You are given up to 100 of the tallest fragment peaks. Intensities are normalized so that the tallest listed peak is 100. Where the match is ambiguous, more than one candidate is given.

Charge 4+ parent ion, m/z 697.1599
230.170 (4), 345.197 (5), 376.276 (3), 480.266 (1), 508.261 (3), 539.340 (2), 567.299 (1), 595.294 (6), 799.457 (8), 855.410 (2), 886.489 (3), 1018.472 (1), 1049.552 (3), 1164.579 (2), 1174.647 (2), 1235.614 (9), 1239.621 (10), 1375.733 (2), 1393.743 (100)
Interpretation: [+229.1629]-EANSK[+229.1629]ADPSLNPEQLK[+229.1629]K[+229.1629], 0.60
Fragment matches: 230.170 (tag ion); 376.276 (y1); 1174.647 (b7)

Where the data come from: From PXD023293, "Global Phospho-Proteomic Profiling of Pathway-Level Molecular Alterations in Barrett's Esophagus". The specimen is from Homo sapiens. Recorded for this sample: material: esophageal biopsy; multiplexed: Barrett's esophagus, paired adjacent normal and non-Barrett's control biopsies. Proteins were subjected to digestion with trypsin. Mass spectrometer: Q Exactive HF-X. Note that fragments of known charge are reported as if singly charged.